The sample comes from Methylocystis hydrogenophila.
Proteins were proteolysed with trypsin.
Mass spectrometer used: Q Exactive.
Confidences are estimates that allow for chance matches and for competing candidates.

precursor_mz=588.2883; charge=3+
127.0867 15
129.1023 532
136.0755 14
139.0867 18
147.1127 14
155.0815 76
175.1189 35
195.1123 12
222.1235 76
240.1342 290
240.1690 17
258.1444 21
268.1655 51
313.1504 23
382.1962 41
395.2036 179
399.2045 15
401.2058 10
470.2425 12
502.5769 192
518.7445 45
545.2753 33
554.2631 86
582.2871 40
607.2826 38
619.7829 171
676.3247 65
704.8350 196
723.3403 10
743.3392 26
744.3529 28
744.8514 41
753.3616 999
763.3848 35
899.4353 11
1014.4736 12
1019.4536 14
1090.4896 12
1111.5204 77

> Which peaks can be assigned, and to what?
y1 +R 175.12
y3 +YG 395.20
y5 +PD 607.28
y6 +R 763.38
y6(2+) 382.20
y9(2+) +GTD 518.74
y10(2+) +A 554.26
y11(2+) +M 619.78
y12(2+) +I 676.32
y13(2+) +G 704.84
y14(2+) +P 753.36
y14(3+) 502.58
y15(3+) +K 545.28
b2 +EK 258.14
y9-NH3 1019.45
y10-NH3 1090.49
y14-H2O(2+) 744.35
y14-NH3(2+) 744.85
b2-H2O 240.13
precursor-H2O(3+) 582.29
internal-PG-CO 127.09
internal-PG 155.08
internal-PGI 268.17
internal-PGIM 399.20
internal-PGIMA 470.24
immonium Y 136.08

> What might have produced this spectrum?
EKPGIMAGTDRPDYGR
P(correct): 0.99
Other possibilities: n/a